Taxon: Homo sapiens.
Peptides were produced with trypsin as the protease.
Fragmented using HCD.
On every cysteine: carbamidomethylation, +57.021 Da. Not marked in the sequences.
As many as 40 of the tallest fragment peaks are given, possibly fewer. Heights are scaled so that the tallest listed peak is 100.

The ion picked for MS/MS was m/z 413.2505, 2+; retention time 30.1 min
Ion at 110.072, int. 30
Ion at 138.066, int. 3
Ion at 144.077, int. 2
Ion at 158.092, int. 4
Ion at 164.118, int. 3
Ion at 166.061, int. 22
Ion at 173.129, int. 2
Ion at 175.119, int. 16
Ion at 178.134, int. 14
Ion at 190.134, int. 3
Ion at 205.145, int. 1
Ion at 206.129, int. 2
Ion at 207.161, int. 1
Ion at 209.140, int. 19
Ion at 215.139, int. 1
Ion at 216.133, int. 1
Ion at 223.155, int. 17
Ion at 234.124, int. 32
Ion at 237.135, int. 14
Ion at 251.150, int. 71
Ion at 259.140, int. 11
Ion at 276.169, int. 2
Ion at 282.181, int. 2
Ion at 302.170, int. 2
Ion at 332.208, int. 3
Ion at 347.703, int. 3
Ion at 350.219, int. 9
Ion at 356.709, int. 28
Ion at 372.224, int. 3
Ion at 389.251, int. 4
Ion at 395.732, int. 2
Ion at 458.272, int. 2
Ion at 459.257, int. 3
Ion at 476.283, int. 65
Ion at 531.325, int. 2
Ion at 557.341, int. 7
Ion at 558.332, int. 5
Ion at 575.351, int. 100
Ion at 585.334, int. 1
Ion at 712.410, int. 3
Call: LHVSLTR [highly likely]
Error: -0.5 ppm
Matched intensity: 81%
Bonds covered: 6 of 6
Residues the ladder does not order: none
Marked peaks:
H immonium: 110.072
y1-NH3: 158.092
y1: 175.119
int. HV-CO: 209.140
int. LT: 215.139
a2: 223.155
int. HV: 237.135
b2: 251.150
y2-NH3: 259.140
y2: 276.169
int. SLT: 302.170
b3-H2O: 332.208
y6-H2O^2+: 347.703
b3: 350.219
y6^2+: 356.709
y3-NH3: 372.224
y3: 389.251
y4-H2O: 458.272
y4-NH3: 459.257
y4: 476.283
y5-H2O: 557.341
y5: 575.351
y6: 712.410